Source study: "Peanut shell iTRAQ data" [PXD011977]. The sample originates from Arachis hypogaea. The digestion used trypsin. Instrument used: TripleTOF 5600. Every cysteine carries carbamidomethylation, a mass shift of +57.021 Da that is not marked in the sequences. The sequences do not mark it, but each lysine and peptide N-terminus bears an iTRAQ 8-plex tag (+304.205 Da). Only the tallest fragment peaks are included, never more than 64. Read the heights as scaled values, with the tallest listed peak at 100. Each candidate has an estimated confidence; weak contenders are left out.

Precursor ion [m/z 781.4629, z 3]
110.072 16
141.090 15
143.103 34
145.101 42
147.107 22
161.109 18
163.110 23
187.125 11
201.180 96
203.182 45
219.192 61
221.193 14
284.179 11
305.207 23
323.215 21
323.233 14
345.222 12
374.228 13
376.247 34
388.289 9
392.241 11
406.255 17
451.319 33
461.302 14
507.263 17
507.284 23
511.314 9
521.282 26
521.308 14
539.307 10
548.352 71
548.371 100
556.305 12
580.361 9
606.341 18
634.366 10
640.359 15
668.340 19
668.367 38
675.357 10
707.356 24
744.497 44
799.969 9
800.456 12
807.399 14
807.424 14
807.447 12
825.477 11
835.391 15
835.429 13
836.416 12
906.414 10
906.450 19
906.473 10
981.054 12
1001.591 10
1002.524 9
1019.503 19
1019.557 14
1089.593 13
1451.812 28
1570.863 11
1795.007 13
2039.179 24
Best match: TDGEQALKFPVPK
ID confidence: firm, 99%
Alternative assignments: n/a
Calculated monoisotopic mass: 2341.3774 Da | Precursor error: -4.5 ppm | Matched intensity: 23% | Bonds covered: 8 of 12 | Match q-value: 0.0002 | Residues the ladder does not order: G3-E4, Q5-A6, L7-K8, P10-V11
Fragment matches:
110.072 16 ?
141.090 15 ?
143.103 34 ?
145.101 42 ?
147.107 22 ?
161.109 18 ?
163.110 23 ?
187.125 11 ?
201.180 96 ?
203.182 45 ?
219.192 61 ?
221.193 14 ?
284.179 11 ?
305.207 23 ?
323.215 21 ?
323.233 14 ?
345.222 12 ?
374.228 13 ?
376.247 34 ?
388.289 9 ?
392.241 11 ?
406.255 17 b1
451.319 33 y1
461.302 14 ?
507.263 17 ?
507.284 23 ?
511.314 9 ?
521.282 26 b2
521.308 14 ?
539.307 10 ?
548.352 71 ?
548.371 100 y2
556.305 12 ?
580.361 9 ?
606.341 18 ?
634.366 10 ?
640.359 15 ?
668.340 19 ?
668.367 38 ?
675.357 10 ?
707.356 24 b4
744.497 44 y4
799.969 9 b9 2+
800.456 12 ?
807.399 14 ?
807.424 14 ?
807.447 12 ?
825.477 11 ?
835.391 15 ?
835.429 13 ?
836.416 12 ?
906.414 10 ?
906.450 19 b6
906.473 10 ?
981.054 12 ?
1001.591 10 ?
1002.524 9 b7-NH3
1019.503 19 ?
1019.557 14 ?
1089.593 13 ?
1451.812 28 b8
1570.863 11 ?
1795.007 13 b11
2039.179 24 ?